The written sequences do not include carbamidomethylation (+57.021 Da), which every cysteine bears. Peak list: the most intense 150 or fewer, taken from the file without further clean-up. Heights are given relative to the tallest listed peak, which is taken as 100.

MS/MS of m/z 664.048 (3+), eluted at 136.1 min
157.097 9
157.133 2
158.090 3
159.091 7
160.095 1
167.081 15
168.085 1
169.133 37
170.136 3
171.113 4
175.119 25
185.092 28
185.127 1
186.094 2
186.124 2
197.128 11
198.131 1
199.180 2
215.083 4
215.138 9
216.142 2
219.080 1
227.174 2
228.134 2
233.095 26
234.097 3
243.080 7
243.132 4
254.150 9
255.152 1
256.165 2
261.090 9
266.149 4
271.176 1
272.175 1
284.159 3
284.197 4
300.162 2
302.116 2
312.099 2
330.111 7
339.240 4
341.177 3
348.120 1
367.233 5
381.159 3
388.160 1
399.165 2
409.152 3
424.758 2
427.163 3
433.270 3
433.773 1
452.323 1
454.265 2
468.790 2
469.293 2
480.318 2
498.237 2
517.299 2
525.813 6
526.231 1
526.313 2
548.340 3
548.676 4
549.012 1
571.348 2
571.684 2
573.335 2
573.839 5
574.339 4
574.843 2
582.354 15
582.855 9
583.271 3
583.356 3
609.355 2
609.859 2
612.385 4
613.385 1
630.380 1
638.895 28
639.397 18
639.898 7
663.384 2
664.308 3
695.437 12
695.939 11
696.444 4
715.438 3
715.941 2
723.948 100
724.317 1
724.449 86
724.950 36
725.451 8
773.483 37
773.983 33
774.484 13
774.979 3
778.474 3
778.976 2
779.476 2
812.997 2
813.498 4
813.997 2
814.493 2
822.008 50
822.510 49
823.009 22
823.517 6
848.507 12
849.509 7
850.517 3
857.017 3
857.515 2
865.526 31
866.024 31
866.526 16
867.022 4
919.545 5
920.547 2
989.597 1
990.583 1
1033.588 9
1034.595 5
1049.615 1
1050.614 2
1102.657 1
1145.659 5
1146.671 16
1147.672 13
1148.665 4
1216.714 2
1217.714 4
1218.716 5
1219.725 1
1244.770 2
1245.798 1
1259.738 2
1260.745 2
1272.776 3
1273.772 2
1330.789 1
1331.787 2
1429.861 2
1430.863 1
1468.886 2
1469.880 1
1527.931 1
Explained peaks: 175.119 = y1 +R, 612.385 = y5, 433.270 = y7^2 +PR, 468.790 = y8^2 +A, 1050.614 = y9 +N, 525.813 = y9^2, 582.354 = y10^2 +L, 638.895 = y11^2 +L, 695.437 = y12^2 +L, 723.948 = y13^2 +G, 773.483 = y14^2 +V, 822.008 = y15^2 +P, 548.340 = y15^3, 261.090 = b2 +EM, 348.120 = b3 +S, 158.090 = y1-17, 271.176 = y2-17, 848.507 = y7-17, 424.758 = y7-17^2, 919.545 = y8-17, 1033.588 = y9-17, 517.299 = y9-17^2, 1146.671 = y10-17, 573.839 = y10-17^2, 630.380 = y11-17^2, 1429.861 = y13-17, 715.438 = y13-17^2, 813.498 = y15-17^2, 857.017 = y16-17^2, 243.080 = b2-18, 330.111 = b3-18, 427.163 = b4-18, 526.231 = b5-18, 233.095 = a2, 157.097 = int(VG), 167.081 = int(SP-18), 169.133 = int(PV-28), 171.113 = int(GL), 185.092 = int(SP), 197.128 = int(PV), 199.180 = int(LL-28), 219.080 = int(MS), 227.174 = int(LL), 228.134 = int(LN), 254.150 = int(PVG), 266.149 = int(SPV-18), 284.159 = int(SPV), 284.197 = int(GLL), 367.233 = int(PVGL), 480.318 = int(PVGLL), 168.085 = int(SP-18) isotope, 170.136 = int(PV-28) isotope, 186.094 = int(SP) isotope, 198.131 = int(PV) isotope, 234.097 = a2 isotope, 255.152 = int(PVG) isotope, 433.773 = y7^2 isotope, 469.293 = y8^2 isotope, 526.313 = y9^2 isotope, 548.676 = y15^3 isotope, 549.012 = y15^3 2nd isotope, 574.339 = y10-17^2 isotope, 574.843 = y10-17^2 2nd isotope, 582.855 = y10^2 isotope, 583.356 = y10^2 2nd isotope, 613.385 = y5 isotope, 639.397 = y11^2 isotope, 639.898 = y11^2 2nd isotope, 695.939 = y12^2 isotope, 696.444 = y12^2 2nd isotope, 715.941 = y13-17^2 isotope, 724.449 = y13^2 isotope, 724.950 = y13^2 2nd isotope, 725.451 = y13^2 3rd isotope, 773.983 = y14^2 isotope, 774.484 = y14^2 2nd isotope, 774.979 = y14^2 3rd isotope, 813.997 = y15-17^2 isotope, 814.493 = y15-17^2 2nd isotope, 822.510 = y15^2 isotope, 823.009 = y15^2 2nd isotope, 823.517 = y15^2 3rd isotope, 849.509 = y7-17 isotope, 850.517 = y7-17 2nd isotope, 857.515 = y16-17^2 isotope, 920.547 = y8-17 isotope, 1034.595 = y9-17 isotope, 1147.672 = y10-17 isotope, 1430.863 = y13-17 isotope
Assignment: EMSPVGLLLNAPRPNLLR
Reliability: 99%
Modifications: none
Chemical formula: C88H152N26O24S
Monoisotopic mass: 1989.1194 Da
Share of listed intensity explained: 81%
Cleavages seen: 12 of 17
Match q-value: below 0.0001
Protein: Acetylornithine aminotransferase (argD, Q1LJE1)
Taxon: Cupriavidus metallidurans
Precursor neutral mass: 1989.122 Da

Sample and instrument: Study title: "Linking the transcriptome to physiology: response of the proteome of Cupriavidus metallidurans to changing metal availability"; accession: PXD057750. Biological source: Cupriavidus metallidurans CH34. Sample details: medium: Tris-buffered mineral salt medium with sodium gluconate. Cleavage enzyme: trypsin. Mass spectrometer Orbitrap Exploris 480, fragmentation HCD.